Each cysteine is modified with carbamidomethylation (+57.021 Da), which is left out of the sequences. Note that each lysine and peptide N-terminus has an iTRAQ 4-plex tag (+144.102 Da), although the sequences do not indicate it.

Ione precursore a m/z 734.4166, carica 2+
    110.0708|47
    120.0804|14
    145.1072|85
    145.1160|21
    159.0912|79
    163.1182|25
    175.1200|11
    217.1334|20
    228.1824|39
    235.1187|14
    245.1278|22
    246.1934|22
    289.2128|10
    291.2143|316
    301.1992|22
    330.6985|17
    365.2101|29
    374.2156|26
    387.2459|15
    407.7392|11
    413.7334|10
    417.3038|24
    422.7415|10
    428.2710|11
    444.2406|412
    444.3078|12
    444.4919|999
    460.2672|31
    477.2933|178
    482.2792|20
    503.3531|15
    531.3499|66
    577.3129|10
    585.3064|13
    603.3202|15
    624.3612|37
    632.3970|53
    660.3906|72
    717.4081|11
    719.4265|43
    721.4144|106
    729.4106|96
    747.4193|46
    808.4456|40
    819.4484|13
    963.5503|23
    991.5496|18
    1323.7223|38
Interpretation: KNESPFWK
Estimated confidence: almost certain, 99%
Competing matches: none in contention
Modifications: only the fixed ones; Elemental formula: C61[13C]9H106N15[15N]3O16; Error: -4.1 ppm; Intensity explained: 43%; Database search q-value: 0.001; Taxon: Homo sapiens
Fragment assignments: {"y1 +K": 291.21, "y2 +W": 477.29, "y3 +F": 624.36, "y4 +P": 721.41, "y5 +S": 808.45, "b1 +K": 417.30, "b2 +N": 531.35, "b3 +E": 660.39, "b4 +S": 747.42, "b4 2+": 374.22, "b5 2+ +P": 422.74, "b6 +F": 991.55, "y2-NH3": 460.27, "b4-H2O": 729.41, "b4-H2O 2+": 365.21, "b5-H2O 2+": 413.73, "a2": 503.35, "a3": 632.40, "a4": 719.43, "a6": 963.55, "immonium F": 120.08, "immonium W": 159.09, "whole tag": 145.11}

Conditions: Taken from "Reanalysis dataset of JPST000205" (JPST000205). Sample from Homo sapiens. Conditions of this sample: strain: HCT116; material: cells; health: colorectal cancer; itraq mix: metastatic clone (116, 117) vs non-metastatic parent clone (114, 115). Protease for the digest: trypsin. Mass spectrometer used: LTQ Orbitrap Velos.